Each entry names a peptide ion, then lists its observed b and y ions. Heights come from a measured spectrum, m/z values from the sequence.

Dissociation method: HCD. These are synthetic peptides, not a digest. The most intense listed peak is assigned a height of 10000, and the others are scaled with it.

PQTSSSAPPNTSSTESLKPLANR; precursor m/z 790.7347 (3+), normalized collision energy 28
175.119   212 y1
226.119   2676 b2
289.162   166 y2
327.166   1415 b3
414.198   380 b4
449.777   140 y8^2+
501.230   169 b5
564.822   163 y10^2+
570.336   2007 y5
588.262   201 b6
659.299   848 b7
698.431   469 y6
756.352   299 b8
807.926   928 y15^2+
856.452   10000 y16^2+
891.971   1046 y17^2+
900.934   200 b18^2+
935.487   681 y18^2+
979.003   937 y19^2+
1022.519   679 y20^2+
1027.589   334 y9
1073.043   2001 y21^2+
1215.669   189 y11
1302.701   183 y12
1614.845   196 y15
1711.897   209 y16

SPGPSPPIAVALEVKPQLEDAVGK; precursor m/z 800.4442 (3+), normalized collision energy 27
147.113   963 y1
185.092   3302 b2
204.134   4191 y2
242.114   3214 b3
303.203   1178 y3
339.166   1127 b4
374.240   1879 y4
426.198   1814 b5
478.756   1841 y9^2+
489.267   705 y5
523.251   191 b6
542.803   1309 y10^2+
592.338   1485 y11^2+
618.309   449 y6
656.859   427 y12^2+
713.401   452 y13^2+
731.393   486 y7
733.388   753 b8
748.920   826 y14^2+
770.940   71 b16^2+
798.454   661 y15^2+
804.425   1203 b9
833.972   829 y16^2+
834.970   390 b17^2+
859.452   231 y8
890.514   813 y17^2+
903.493   1534 b10
939.041   2783 y18^2+
956.033   163 b19^2+
956.505   10000 y9
974.531   1922 b11
987.567   8191 y19^2+
1013.546   928 b20^2+
1031.083   2026 y20^2+
1049.065   360 b21^2+
1079.609   2195 y21^2+
1084.600   1811 y10
1087.615   817 b12
1098.599   310 b22^2+
1108.120   4071 y22^2+
1127.110   63 b23^2+
1183.668   836 y11
1216.657   1577 b13
1312.711   667 y12
1315.726   1401 b14
1425.795   432 y13
1443.821   223 b15
1496.832   438 y14
1595.900   135 y15
1666.937   98 y16

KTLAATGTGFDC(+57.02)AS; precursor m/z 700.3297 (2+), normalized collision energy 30
106.050   1936 y1
177.087   5723 y2
230.150   1646 b2
337.118   4543 y3
343.234   2510 b3
372.716   197 b8^2+
401.227   624 b9^2+
414.271   6299 b4
452.145   1460 y4
474.761   1056 b10^2+
485.308   10000 b5
532.275   3716 b11^2+
586.356   5635 b6
599.213   302 y5
612.290   1353 b12^2+
643.377   1963 b7
647.808   636 b13^2+
656.234   734 y6
744.425   4490 b8
757.282   564 y7
801.446   6250 b9
814.304   1498 y8
915.351   1342 y9
948.515   5225 b10
986.388   583 y10
1057.426   273 y11
1063.542   9595 b11
1223.573   2153 b12
1294.610   160 b13

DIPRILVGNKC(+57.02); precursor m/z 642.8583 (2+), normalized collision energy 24
179.048   3689 y1
229.118   1465 b2
307.143   1914 y2
421.186   619 y3
478.208   3359 y4
482.272   506 b4
528.803   8657 y9^2+
553.838   795 b10^2+
577.276   1263 y5
585.345   10000 y10^2+
595.356   450 b5
690.360   443 y6
708.440   2225 b6
803.444   216 y7
807.509   4893 b7
864.530   956 b8
978.573   2642 b9
1056.598   1138 y9
1106.668   2423 b10

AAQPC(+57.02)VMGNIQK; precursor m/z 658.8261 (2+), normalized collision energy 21
143.081   754 b2
147.113   413 y1
271.140   3162 b3
275.171   186 y2
388.255   119 y3
475.233   164 y8^2+
523.760   5815 y9^2+
559.320   775 y5
587.789   1775 y10^2+
627.292   452 b6
690.360   871 y6
758.332   159 b7
789.429   153 y7
949.459   319 y8
1046.512   10000 y9
1170.539   132 b11

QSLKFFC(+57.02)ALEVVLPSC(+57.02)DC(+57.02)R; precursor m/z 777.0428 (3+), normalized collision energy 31
175.119   874 y1
216.098   219 b2
329.182   303 b3
335.150   1490 y2
397.650   1978 y6^2+
454.192   662 y7^2+
491.744   942 b8^2+
548.286   1016 b9^2+
610.207   307 y4
612.808   3904 b10^2+
662.342   1149 b11^2+
697.239   537 y5
794.292   10000 y6
907.376   2336 y7
982.482   677 b8
1006.444   2039 y8
1095.566   612 b9
1105.513   810 y9
1224.608   786 b10
1234.555   339 y10
1323.677   390 b11

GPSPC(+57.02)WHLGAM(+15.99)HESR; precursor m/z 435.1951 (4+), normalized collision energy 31
155.081   5718 b2
175.119   1853 y1
242.114   1058 b3
262.151   1947 y2
264.630   793 y4^2+
306.148   1042 y8^3+
391.194   2021 y3
402.177   1587 y7^2+
458.719   1761 y8^2+
467.205   1353 y11^3+
499.556   10000 y12^3+
527.248   2646 y9^2+
528.253   1727 y4
528.566   2896 y13^3+
620.288   1781 y10^2+
700.303   2659 y11^2+
803.346   1444 y7
916.431   663 y8

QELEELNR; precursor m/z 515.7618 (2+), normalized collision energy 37
175.119   3599 y1
258.108   1379 b2
289.162   2542 y2
371.193   370 b3
387.211   62 y6^2+
402.246   5308 y3
531.289   9077 y4
660.331   10000 y5
773.415   9985 y6
856.405   50 b7
902.458   1660 y7

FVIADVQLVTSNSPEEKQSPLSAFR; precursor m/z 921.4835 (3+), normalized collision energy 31
175.119   1357 y1
247.144   10000 b2
322.187   458 y2
360.228   2668 b3
393.224   482 y3
431.265   762 b4
480.257   692 y4
517.293   177 y9^2+
546.292   1816 b5
581.814   202 y10^2+
645.361   549 b6
690.393   2114 y6
694.862   1305 y12^2+
738.378   724 y13^2+
773.419   617 b7
777.425   2001 y7
795.400   738 y14^2+
838.916   1100 y15^2+
886.503   494 b8
889.439   3257 y16^2+
905.484   1449 y8
938.974   2678 y17^2+
995.516   1760 y18^2+
1033.579   774 y9
1059.545   1519 y19^2+
1109.079   740 y20^2+
1162.621   740 y10
1258.653   764 y23^2+
1388.717   1809 y12
1475.749   645 y13
1589.792   307 y14
1676.824   481 y15
1777.871   568 y16

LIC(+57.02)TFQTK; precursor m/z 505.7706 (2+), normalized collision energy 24
147.113   712 y1
227.175   2817 b2
248.160   270 y2
387.206   651 b3
392.687   1849 y6^2+
488.254   221 b4
523.287   338 y4
624.335   1487 y5
784.366   10000 y6
897.450   757 y7

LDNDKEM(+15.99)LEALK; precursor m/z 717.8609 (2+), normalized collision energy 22
147.113   2246 y1
229.118   710 b2
260.197   1272 y2
331.234   2219 y3
343.161   525 b3
458.188   1705 b4
460.277   750 y4
489.270   634 y8^2+
552.747   618 b9^2+
573.361   493 y5
586.283   719 b5
588.266   1522 b10^2+
603.805   10000 y10^2+
644.808   925 b11^2+
661.319   2443 y11^2+
715.326   863 b6
720.396   859 y6
849.439   1740 y7
862.361   242 b7
975.445   577 b8
977.534   1335 y8
1092.561   306 y9
1104.488   1263 b9
1175.525   1274 b10
1206.604   288 y10
1288.609   1685 b11

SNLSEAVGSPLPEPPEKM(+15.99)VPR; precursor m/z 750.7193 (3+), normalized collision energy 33
175.119   450 y1
202.082   10000 b2
272.172   862 y2
315.166   2600 b3
371.240   272 y3
402.198   656 b4
436.737   928 y7^2+
485.263   9390 y8^2+
518.276   310 y4
531.241   543 b5
549.784   164 y9^2+
598.311   5771 y10^2+
602.278   1012 b6
654.853   387 y11^2+
701.346   451 b7
703.379   2386 y12^2+
746.895   786 y13^2+
775.406   2510 y14^2+
775.413   2510 y6
824.940   1305 y15^2+
860.459   1252 y16^2+
872.466   947 y7
924.980   623 y17^2+
968.496   1085 y18^2+
969.519   6235 y8
1098.561   345 y9
1195.614   5381 y10
1308.698   273 y11
1405.751   911 y12
1549.804   260 y14